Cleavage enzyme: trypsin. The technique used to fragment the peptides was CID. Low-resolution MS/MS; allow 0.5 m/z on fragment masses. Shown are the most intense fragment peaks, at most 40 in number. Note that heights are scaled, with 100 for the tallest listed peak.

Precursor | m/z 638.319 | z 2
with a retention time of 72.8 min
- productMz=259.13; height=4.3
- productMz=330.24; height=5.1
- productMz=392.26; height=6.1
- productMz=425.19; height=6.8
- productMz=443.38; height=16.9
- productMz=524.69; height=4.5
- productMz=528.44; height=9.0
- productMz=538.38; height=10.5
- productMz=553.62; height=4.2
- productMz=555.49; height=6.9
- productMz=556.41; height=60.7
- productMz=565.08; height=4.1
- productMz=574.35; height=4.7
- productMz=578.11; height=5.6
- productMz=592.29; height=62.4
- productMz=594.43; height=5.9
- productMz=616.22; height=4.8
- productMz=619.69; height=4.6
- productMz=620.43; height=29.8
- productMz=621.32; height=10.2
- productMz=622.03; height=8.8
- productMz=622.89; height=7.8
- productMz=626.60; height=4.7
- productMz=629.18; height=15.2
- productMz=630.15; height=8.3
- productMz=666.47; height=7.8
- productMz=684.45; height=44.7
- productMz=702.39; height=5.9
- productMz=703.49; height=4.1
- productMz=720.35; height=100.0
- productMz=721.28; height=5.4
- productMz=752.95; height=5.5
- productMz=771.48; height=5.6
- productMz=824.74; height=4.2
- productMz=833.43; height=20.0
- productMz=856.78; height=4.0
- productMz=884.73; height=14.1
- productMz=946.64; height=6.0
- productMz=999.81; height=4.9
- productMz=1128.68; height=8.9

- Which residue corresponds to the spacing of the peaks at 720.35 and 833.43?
  The spacing comes out at 113.08. That corresponds to leucine or isoleucine (L/I), residue mass 113.08.

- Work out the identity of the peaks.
  392.26 y3, 592.29 y5, 720.35 y6, 833.43 y7, 946.64 y8, 330.24 b3, 443.38 b4, 556.41 b5, 684.45 b6, 771.48 b7, 884.73 b8, 1128.68 b10, 259.13 y2-H2O, 574.35 y5-H2O, 702.39 y6-H2O, 425.19 b4-H2O, 538.38 b5-H2O, 666.47 b6-H2O, 528.44 a5, 629.18 prec-H2O++, 721.28 y6 iso1

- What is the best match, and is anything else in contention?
  SLELIQSLDEE, probability 99%

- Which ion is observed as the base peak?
  For m/z 720.35, the assignment is y6: the last 6 residues (QSLDEE), charge 1+.

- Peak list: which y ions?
  y3, y5, y6, y7 and y8.